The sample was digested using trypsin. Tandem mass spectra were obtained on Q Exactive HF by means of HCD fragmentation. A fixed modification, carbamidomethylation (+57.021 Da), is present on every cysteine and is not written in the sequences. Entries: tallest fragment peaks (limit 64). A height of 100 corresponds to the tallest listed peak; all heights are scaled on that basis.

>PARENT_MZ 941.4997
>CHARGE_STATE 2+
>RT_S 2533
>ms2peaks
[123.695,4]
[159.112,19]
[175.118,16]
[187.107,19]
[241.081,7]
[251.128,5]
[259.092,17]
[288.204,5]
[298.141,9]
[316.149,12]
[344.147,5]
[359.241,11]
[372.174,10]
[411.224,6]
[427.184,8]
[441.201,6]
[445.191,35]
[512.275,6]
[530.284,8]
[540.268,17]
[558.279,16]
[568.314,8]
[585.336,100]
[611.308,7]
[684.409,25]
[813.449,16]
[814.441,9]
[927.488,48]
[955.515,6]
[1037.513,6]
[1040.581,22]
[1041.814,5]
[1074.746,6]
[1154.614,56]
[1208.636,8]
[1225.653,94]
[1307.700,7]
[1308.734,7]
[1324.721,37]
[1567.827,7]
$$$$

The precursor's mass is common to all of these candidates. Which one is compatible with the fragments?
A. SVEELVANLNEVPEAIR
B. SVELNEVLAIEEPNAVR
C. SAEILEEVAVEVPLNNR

A; SVEELVANLNEVPEAIR. The matched b and y ions number 16 for A, 5 for B and 1 for C.

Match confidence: almost certain, 99%
Ion assignments: 159.112: a2, 175.118: y1, 187.107: b2, 241.081: internal-EE-H2O, 259.092: internal-EE, 288.204: y2, 298.141: b3-H2O, 316.149: b3, 359.241: y3, 372.174: internal-EEL, 411.224: internal-PEAI, 427.184: b4-H2O, 445.191: b4, 512.275: y9-NH3^2+, 530.284: a5, 540.268: b5-H2O, 558.279: b5, 568.314: y5-NH3, 585.336: y5, 684.409: y6, 813.449: y7, 927.488: y8, 955.515: b9, 1040.581: y9, 1154.614: y10, 1208.636: y11-NH3, 1225.653: y11, 1307.700: y12-NH3, 1324.721: y12